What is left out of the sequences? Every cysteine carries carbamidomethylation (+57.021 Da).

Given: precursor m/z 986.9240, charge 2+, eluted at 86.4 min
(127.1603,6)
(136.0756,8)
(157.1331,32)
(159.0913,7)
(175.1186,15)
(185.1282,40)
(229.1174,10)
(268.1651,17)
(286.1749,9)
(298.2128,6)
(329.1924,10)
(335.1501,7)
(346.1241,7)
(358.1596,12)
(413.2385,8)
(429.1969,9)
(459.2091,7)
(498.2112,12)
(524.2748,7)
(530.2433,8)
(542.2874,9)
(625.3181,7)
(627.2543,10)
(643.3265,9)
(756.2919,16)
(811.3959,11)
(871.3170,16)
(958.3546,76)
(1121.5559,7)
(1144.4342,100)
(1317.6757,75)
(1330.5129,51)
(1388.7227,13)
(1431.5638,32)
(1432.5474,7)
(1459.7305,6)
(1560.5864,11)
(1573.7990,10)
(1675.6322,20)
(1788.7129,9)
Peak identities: {"immonium Y": 136.0756, "a2+": 157.1331, "immonium W": 159.0913, "y1+": 175.1186, "b2+": 185.1282, "internal LD": 229.1174, "b3+": 298.2128, "y2+": 335.1501, "internal DET": 346.1241, "internal LDE": 358.1596, "b4+": 413.2385, "internal LDET": 459.2091, "y3+": 498.2112, "b5-H2O+": 524.2748, "b6-H2O+": 625.3181, "y4+": 627.2543, "b6+": 643.3265, "y5+": 756.2919, "b7-H2O+": 811.3959, "y6+": 871.3170, "y7+": 958.3546, "y8+": 1144.4342, "y9+": 1330.5129, "y10+": 1431.5638, "y12+": 1675.6322, "y13+": 1788.7129}
Sequence: AILDETWWSDEEYCR
Posterior probability: 99%
Modifications: only the fixed ones
Formula: C87H121N21O30S
Theoretical neutral mass: 1971.8309 Da
Precursor error: +1.3 ppm
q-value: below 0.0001
Protein: NAD-dependent epimerase/dehydratase domain-containing protein (AXG93_2772s1030, A0A176WGH7)
Neutral mass: 1971.833 Da
Residues whose order the peaks leave open: A1-I2
Further peaks fit a co-eluting peptide: ATLINAAPVGSLEASFTPGR, 2+, precursor 986.53. Ions: b3+ 286.1749, y3+ 329.1924, y11+ 1121.5559, y13+ 1317.6757, y14+ 1388.7227, y16+ 1573.7990

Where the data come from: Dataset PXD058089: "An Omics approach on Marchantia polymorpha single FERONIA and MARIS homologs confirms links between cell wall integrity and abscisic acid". The sample was taken from Marchantia polymorpha. Sample details: run type: fraction series; material: thallus with rhizoids; pooled conditions: Tak-1, Tak-2, Mpfer-1, Mpmri-1; extract: strong cation exchange fractionation; fraction: SCX fraction 8. The proteins underwent trypsin digestion. Fragmentation: HCD; instrument: Q Exactive Plus.